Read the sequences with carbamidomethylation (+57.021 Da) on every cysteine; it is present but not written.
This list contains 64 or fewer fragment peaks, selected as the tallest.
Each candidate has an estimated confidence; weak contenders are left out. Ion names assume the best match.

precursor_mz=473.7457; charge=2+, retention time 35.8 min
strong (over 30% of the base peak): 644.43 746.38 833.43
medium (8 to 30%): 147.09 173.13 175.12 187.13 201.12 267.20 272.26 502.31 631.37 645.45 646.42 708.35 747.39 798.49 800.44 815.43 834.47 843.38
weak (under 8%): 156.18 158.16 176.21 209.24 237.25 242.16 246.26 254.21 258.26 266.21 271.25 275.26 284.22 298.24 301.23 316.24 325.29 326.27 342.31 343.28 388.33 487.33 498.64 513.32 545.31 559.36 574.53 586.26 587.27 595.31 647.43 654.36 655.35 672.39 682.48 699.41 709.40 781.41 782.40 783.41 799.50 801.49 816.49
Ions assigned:
147.09 y1
173.13 a2
201.12 b2
275.26 y2
298.24 b3-H2O
388.33 y3
502.31 y4
559.36 b5
631.37 y5
654.36 b6-H2O
655.35 b6-NH3
672.39 b6
746.38 y6
747.39 y6+i
782.40 b7-H2O
783.41 b7-NH3
800.44 b7
815.43 y7-H2O
833.43 y7
834.47 y7+i
What it could be:
1) ISDENIQK (almost certain)
Modifications: none
Formula: C39H67N11O16
Monoisotopic mass: 945.4767 Da
Mass error: +0.1 ppm
Intensity explained: 53%
Cleavages seen: 7 of 7
Source protein: Transport protein involved in the [Fe-S] cluster assembly (sufD, Q6MRA4)
Taxon: Bdellovibrio bacteriovorus
Residues whose order the peaks leave open: none

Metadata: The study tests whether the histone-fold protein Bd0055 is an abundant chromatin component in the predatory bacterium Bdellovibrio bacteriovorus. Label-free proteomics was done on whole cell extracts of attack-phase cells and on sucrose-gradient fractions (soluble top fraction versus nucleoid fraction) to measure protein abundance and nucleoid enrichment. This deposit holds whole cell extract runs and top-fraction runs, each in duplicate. Cleaved with trypsin. Fragmentation type: CID. Fragment m/z values are accurate only to about 0.5.